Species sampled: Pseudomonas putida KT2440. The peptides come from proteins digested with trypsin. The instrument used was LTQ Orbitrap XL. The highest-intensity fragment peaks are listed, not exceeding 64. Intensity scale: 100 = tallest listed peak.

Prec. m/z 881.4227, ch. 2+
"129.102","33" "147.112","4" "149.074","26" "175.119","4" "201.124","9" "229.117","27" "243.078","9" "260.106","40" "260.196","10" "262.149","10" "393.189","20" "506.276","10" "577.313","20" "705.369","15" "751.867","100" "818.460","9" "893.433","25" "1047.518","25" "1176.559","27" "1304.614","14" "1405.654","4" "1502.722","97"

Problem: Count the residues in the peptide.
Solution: 15 amino acid residues.

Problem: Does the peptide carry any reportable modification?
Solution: No, nothing to report.

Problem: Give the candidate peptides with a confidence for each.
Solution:
- MQPTQENDLQALMSR, 0.90

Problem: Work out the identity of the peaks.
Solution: y1 at 175.119, int. DL-CO at 201.124, int. DL at 229.117, b2-NH3 at 243.078, b2 at 260.106, y2 at 262.149, y3 at 393.189, y4 at 506.276, y5 at 577.313, y6 at 705.369, y13 2+ at 751.867, y7 at 818.460, y9 at 1047.518, y10 at 1176.559, y11 at 1304.614, y12 at 1405.654, y13 at 1502.722

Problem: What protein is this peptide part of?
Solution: TIGR02449 family protein (PP_5721, A0A140FWS6), residues 1 to 15.

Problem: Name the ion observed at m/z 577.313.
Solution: The m/z 577.313 peak is y5, meaning the last 5 residues (ALMSR), charge 1+.